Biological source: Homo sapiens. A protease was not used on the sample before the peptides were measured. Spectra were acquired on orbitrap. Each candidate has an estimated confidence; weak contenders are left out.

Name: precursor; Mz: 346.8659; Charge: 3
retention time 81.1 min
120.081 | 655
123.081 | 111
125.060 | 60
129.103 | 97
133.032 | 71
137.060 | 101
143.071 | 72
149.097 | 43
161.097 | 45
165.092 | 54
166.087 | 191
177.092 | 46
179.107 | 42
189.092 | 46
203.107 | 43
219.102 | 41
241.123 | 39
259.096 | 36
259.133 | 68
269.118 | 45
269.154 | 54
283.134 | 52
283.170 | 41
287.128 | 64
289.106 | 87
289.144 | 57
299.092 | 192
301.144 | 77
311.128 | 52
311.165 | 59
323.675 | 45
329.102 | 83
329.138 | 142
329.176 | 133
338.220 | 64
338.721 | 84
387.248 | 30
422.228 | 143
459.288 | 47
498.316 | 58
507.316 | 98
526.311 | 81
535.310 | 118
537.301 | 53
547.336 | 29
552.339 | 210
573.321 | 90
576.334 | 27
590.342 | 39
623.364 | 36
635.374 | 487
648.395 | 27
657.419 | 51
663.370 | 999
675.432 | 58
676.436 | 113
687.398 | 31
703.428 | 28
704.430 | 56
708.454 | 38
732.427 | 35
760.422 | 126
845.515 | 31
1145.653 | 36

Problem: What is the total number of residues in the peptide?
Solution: Its length is 8 residues.

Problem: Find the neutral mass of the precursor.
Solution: 1037.576 Da = 3 × (m/z − 1.00728).

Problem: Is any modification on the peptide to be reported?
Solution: None to report.

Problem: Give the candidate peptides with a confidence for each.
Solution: {"HQRLQPLF": "firm"}

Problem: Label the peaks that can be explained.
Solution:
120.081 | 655 immonium F
123.081 | 111 unassigned
125.060 | 60 unassigned
129.103 | 97 unassigned
133.032 | 71 unassigned
137.060 | 101 unassigned
143.071 | 72 unassigned
149.097 | 43 unassigned
161.097 | 45 unassigned
165.092 | 54 unassigned
166.087 | 191 y1
177.092 | 46 unassigned
179.107 | 42 unassigned
189.092 | 46 unassigned
203.107 | 43 unassigned
219.102 | 41 unassigned
241.123 | 39 unassigned
259.096 | 36 unassigned
259.133 | 68 unassigned
269.118 | 45 unassigned
269.154 | 54 unassigned
283.134 | 52 unassigned
283.170 | 41 unassigned
287.128 | 64 unassigned
289.106 | 87 unassigned
289.144 | 57 unassigned
299.092 | 192 unassigned
301.144 | 77 unassigned
311.128 | 52 unassigned
311.165 | 59 unassigned
323.675 | 45 b5-NH3^2
329.102 | 83 unassigned
329.138 | 142 unassigned
329.176 | 133 unassigned
338.220 | 64 unassigned
338.721 | 84 unassigned
387.248 | 30 unassigned
422.228 | 143 b3
459.288 | 47 unassigned
498.316 | 58 unassigned
507.316 | 98 a4
526.311 | 81 QRLQ internal
535.310 | 118 b4
537.301 | 53 unassigned
547.336 | 29 unassigned
552.339 | 210 unassigned
573.321 | 90 unassigned
576.334 | 27 unassigned
590.342 | 39 unassigned
623.364 | 36 unassigned
635.374 | 487 a5
648.395 | 27 unassigned
657.419 | 51 unassigned
663.370 | 999 b5
675.432 | 58 unassigned
676.436 | 113 unassigned
687.398 | 31 unassigned
703.428 | 28 unassigned
704.430 | 56 unassigned
708.454 | 38 unassigned
732.427 | 35 a6
760.422 | 126 b6
845.515 | 31 unassigned
1145.653 | 36 unassigned

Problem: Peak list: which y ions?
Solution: y1.

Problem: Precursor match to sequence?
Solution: The calculated m/z equals 346.8663; accordingly, the error equals -1.1 ppm.